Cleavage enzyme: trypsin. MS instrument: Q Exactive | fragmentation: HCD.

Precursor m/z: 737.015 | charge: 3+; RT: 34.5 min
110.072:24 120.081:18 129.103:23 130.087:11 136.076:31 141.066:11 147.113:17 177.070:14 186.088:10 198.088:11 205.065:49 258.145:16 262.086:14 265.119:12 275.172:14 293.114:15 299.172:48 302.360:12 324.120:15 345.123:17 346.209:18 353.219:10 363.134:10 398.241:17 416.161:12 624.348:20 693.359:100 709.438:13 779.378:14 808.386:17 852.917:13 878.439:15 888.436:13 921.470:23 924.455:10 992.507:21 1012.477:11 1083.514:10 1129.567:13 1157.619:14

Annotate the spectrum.
147.113: y1 +K
275.172: y2 +Q
346.209: y3 +A
693.359: y6 +PSY
808.386: y7 +D
921.470: y8 +L
992.507: y9 +A
1129.567: y10 +H
779.378: y14 2+
852.917: y15 2+ +F
888.436: y16 2+ +A
205.065: b2 +M[Oxidation]G
262.086: b3 +G
363.134: b4 +T
129.103: y1-H2O
130.087: y1-NH3
258.145: y2-NH3
141.066: b2-CH4SO
198.088: b3-CH4SO
345.123: b4-H2O
416.161: b5-H2O
177.070: a2
110.072: immonium H
120.081: immonium F
136.076: immonium Y

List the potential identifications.
1) M[Oxidation]GGTAAFIDAEHALDPSYAQK (99%)

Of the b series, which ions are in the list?
b2, b3 and b4.

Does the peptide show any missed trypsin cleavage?
None.